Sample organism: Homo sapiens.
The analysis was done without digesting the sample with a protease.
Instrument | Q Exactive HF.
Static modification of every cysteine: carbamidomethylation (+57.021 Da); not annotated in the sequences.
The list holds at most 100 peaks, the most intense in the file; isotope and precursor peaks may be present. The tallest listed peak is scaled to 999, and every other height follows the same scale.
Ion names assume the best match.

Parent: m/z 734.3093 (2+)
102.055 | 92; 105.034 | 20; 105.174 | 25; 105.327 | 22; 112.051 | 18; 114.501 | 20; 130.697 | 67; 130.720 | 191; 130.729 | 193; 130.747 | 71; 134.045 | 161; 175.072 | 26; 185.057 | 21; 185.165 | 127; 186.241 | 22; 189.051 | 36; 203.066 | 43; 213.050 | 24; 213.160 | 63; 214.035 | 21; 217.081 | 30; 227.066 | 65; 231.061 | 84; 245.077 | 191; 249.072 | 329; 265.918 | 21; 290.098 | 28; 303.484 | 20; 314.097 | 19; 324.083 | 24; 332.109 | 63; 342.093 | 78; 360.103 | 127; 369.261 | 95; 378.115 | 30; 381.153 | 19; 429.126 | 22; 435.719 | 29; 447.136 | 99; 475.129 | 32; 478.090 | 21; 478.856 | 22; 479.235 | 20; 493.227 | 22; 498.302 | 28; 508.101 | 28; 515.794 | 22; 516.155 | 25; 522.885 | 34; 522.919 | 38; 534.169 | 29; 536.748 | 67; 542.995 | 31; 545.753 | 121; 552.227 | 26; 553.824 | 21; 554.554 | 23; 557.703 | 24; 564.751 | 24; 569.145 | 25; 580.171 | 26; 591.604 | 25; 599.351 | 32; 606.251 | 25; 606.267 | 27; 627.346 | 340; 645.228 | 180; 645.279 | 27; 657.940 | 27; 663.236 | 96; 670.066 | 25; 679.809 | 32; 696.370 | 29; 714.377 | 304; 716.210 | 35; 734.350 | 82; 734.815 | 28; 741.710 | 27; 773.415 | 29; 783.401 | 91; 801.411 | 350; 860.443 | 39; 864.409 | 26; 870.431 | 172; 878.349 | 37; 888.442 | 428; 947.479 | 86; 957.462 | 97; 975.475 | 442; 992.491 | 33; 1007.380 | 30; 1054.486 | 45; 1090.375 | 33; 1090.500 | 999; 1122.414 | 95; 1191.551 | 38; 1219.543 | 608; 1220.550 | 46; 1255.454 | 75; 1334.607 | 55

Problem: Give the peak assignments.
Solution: 134.045: y1+ +D; 249.072: y2+ +D; 378.115: y3+ +E; 580.171: y5+ +SD; 1255.454: y11+; 213.160: b2+ +LV; 369.261: b3+ +R; 498.302: b4+ +E; 627.346: b5+ +E; 714.377: b6+ +S; 801.411: b7+ +S; 888.442: b8+ +S; 975.475: b9+ +S; 1090.500: b10+ +D; 545.753: b10++; 1219.543: b11+ +E; 231.061: y2-H2O+; 360.103: y3-H2O+; 475.129: y4-H2O+; 696.370: b6-H2O+; 783.401: b7-H2O+; 870.431: b8-H2O+; 435.719: b8-H2O++; 957.462: b9-H2O+; 479.235: b9-H2O++; 536.748: b10-H2O++; 185.165: a2+; 599.351: a5+; 773.415: a7+; 860.443: a8+; 947.479: a9+; 1191.551: a11+; 175.072: internal SS; 185.057: internal SD-H2O; 203.066: internal SD; 217.081: internal ES; 227.066: internal DE-H2O; 245.077: internal DE; 290.098: internal SSD; 314.097: internal SDE-H2O; 332.109: internal SDE; 447.136: internal SDED; 102.055: imm. E; 1220.550: b11+ M+1

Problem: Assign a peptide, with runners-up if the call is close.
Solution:
  LVREESSSSDEDD (prob. 99%)

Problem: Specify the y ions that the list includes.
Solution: y1, y2, y3, y5 and y11.

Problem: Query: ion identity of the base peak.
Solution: It is b10+ at m/z 1090.500: the first 10 residues (LVREESSSSD), charge 1+.